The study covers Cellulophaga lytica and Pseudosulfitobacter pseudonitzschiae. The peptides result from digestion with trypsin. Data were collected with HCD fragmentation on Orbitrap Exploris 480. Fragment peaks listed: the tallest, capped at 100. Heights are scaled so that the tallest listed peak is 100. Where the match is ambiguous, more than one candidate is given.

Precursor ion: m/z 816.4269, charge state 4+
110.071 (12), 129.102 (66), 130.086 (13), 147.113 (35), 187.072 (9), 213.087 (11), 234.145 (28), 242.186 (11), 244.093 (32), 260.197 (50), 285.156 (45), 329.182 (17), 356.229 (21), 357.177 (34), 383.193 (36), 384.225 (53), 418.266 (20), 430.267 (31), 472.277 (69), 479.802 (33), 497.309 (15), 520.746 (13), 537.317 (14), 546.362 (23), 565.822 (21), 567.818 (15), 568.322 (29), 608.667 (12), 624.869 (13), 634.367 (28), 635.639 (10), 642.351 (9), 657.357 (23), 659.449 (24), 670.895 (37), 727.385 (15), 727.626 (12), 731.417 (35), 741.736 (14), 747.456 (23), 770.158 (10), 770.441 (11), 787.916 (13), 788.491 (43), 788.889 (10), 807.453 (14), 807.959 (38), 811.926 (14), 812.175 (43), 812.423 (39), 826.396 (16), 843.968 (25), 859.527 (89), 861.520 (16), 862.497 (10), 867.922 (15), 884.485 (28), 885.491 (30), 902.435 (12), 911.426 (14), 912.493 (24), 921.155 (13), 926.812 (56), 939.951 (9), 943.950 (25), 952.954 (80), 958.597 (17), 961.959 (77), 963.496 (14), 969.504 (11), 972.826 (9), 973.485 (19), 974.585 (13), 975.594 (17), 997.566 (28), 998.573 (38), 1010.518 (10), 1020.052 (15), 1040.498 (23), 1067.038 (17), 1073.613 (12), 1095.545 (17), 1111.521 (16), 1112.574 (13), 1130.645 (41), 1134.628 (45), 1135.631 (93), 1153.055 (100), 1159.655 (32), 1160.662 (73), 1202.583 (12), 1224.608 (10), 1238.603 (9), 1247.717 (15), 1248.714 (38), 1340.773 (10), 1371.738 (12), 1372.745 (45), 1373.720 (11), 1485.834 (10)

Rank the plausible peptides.
DAGLKPEDVDAINTHGTSTPLGDVAELKAISK
How sure: secure

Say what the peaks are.
* 147.113 = y1
* 234.145 = y2
* 418.266 = y4
* 546.362 = y5
* 659.449 = y6
* 788.491 = y7
* 859.527 = y8
* 430.267 = y8²⁺
* 958.597 = y9
* 479.802 = y9²⁺
* 1073.613 = y10
* 537.317 = y10²⁺
* 1130.645 = y11
* 565.822 = y11²⁺
* 1340.773 = y13
* 670.895 = y13²⁺
* 843.968 = y17²⁺
* 912.493 = y18²⁺
* 608.667 = y18³⁺
* 642.351 = y19³⁺
* 1020.052 = y20²⁺
* 741.736 = y22³⁺
* 926.812 = y27³⁺
* 969.504 = y28³⁺
* 187.072 = b2
* 244.093 = b3
* 357.177 = b4
* 826.396 = b8
* 1040.498 = b10
* 520.746 = b10²⁺
* 1111.521 = b11
* 1224.608 = b12
* 788.889 = b15²⁺
* 867.922 = b17²⁺
* 911.426 = b18²⁺
* 961.959 = b19²⁺
* 1067.038 = b21²⁺
* 1095.545 = b22²⁺
* 1153.055 = b23²⁺
* 1202.583 = b24²⁺
* 972.826 = b29³⁺
* 1010.518 = b30³⁺
* 129.102 = y1-H2O
* 130.086 = y1-NH3
* 902.435 = b18-H2O²⁺
* 952.954 = b19-H2O²⁺
* 329.182 = a4
* 811.926 = prec-H2O⁴⁺
* 812.175 = prec-NH3⁴⁺
* 242.186 = int(LK)
* 383.193 = int(PLGD)
* 110.071 = H immonium
* 812.423 = prec-NH3⁴⁺ M+1

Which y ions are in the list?
y1, y2, y4, y5, y6, y7, y8, y9, y10, y11, y13, y17, y18, y19, y20, y22, y27 and y28.

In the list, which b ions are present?
b2, b3, b4, b8, b10, b11, b12, b15, b17, b18, b19, b21, b22, b23, b24, b29 and b30.